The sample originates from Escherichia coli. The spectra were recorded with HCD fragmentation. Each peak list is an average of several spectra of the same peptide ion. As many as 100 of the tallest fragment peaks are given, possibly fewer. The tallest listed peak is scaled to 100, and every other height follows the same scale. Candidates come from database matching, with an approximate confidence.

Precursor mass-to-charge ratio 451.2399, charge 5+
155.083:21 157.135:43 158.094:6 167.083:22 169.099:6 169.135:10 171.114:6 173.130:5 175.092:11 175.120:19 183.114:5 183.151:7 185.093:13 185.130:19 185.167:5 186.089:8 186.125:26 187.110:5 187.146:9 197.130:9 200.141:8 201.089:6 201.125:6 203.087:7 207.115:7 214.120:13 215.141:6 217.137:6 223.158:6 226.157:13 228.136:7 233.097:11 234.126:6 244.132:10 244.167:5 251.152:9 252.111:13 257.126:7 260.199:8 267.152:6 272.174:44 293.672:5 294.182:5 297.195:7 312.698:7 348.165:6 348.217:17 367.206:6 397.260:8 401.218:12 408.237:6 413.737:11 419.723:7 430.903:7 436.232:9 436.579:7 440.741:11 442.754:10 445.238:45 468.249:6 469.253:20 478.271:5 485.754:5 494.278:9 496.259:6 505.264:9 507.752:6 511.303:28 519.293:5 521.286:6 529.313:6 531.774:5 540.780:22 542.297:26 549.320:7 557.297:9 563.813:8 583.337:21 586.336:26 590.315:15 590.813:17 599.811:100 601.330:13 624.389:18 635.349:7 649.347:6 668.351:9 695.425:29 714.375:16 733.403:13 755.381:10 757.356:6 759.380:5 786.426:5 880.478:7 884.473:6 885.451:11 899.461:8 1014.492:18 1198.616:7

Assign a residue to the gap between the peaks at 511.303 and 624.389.
Gap 113.086: leucine or isoleucine (L/I), residue mass 113.084.

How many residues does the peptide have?
It contains 20 residues.

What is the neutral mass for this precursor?
Using (m/z − 1.00728) × 5, the mass is 2251.163 Da.

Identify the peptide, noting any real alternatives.
ALEKRPVSSDDVEMAINHIK - 0.99

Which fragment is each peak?
157.135	a2
185.130	b2
260.199	y2
312.698	y5++
348.217	b6++
397.260	y3
413.737	y7++
436.232	internal AINH
469.253	y8-H2O++
494.278	y4-NH3
511.303	y4
542.297	b10++
599.811	b11++
624.389	y5
649.347	b12++
695.425	b6
1198.616	b11

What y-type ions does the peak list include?
y2, y3, y4, y5 and y7.

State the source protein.
Transcriptional repressor NrdR (nrdR, P0A8D0), residues 73 to 92.